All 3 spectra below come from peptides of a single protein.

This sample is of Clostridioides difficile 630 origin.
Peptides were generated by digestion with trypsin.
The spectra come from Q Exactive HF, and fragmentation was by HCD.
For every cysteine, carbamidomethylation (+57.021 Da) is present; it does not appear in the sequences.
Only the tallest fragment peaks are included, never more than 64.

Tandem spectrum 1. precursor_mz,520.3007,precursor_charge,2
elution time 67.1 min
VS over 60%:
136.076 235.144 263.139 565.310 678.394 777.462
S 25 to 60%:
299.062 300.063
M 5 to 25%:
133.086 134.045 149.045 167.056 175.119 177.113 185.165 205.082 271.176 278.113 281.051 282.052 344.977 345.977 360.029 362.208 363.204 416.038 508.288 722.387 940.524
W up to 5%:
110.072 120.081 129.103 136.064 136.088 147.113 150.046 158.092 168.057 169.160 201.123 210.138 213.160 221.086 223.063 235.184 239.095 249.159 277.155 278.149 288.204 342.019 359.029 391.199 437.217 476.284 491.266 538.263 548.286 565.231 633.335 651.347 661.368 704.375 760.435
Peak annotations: immonium Y 136.076 | y1-NH3 158.092 | y1 175.119 | VL-CO internal 185.165 | VL internal 213.160 | a2 235.144 | YL-CO internal 249.159 | b2 263.139 | y2-NH3 271.176 | YL internal 277.155 | GGY internal 278.113 | y2 288.204 | b3 362.208 | LGGY internal 391.199 | y4-NH3 491.266 | y4 508.288 | y5-NH3 548.286 | y5 565.310 | y6-NH3 661.368 | y6 678.394 | y7-NH3 760.435 | y7 777.462 | y8 940.524
Best candidate: VYVLGGYLR - high

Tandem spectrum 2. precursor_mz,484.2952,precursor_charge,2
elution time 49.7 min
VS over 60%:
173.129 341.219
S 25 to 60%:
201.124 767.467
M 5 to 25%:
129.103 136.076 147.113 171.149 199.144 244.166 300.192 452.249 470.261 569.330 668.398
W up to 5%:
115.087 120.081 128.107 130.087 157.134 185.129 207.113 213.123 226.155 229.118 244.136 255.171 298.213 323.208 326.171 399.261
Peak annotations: y1-H2O 129.103 | y1-NH3 130.087 | y1 147.113 | VV-CO internal 171.149 | a2 173.129 | VV internal 199.144 | b2 201.124 | y2-H2O 226.155 | VE internal 229.118 | y2 244.166 | VVV internal 298.213 | b3 300.192 | y3-H2O 323.208 | VEP internal 326.171 | y3 341.219 | b4 399.261 | y4-H2O 452.249 | y4 470.261 | y5 569.330 | y6 668.398 | y7 767.467
Best candidate: SIVVVEPPK - high

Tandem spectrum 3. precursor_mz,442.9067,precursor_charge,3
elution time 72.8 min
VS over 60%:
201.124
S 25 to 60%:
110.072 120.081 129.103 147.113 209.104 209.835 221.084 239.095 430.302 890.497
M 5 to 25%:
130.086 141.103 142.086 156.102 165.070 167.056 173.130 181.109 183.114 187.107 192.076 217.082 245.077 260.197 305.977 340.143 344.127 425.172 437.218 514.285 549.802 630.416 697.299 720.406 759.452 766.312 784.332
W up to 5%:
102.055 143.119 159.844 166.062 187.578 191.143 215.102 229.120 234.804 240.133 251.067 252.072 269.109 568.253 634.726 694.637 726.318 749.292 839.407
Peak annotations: immonium E 102.055 | immonium H 110.072 | y1-H2O 129.103 | y1-NH3 130.086 | y1 147.113 | AH-CO internal 181.109 | a2 201.124 | AH internal 209.104 | ES internal 217.082 | b2 229.120 | y2 260.197 | HM internal 269.109 | b6-H2O²⁺ 340.143 | y4 430.302 | b4 437.218 | y9²⁺ 514.285 | y10²⁺ 549.802 | b5 568.253 | y6 630.416 | b6 697.299 | y7 759.452 | b7-H2O 766.312 | b7 784.332 | y8 890.497
Best candidate: DLAHMESIGLLK - high

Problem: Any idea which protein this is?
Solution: Transcriptional regulator, DeoR family (CD630_07430, Q189T8).

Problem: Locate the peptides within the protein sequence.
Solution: DLAHMESIGLLK (39-50), VYVLGGYLR (137-145), SIVVVEPPK (202-210).

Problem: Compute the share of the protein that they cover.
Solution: A total of 30 of 254 residues (12%).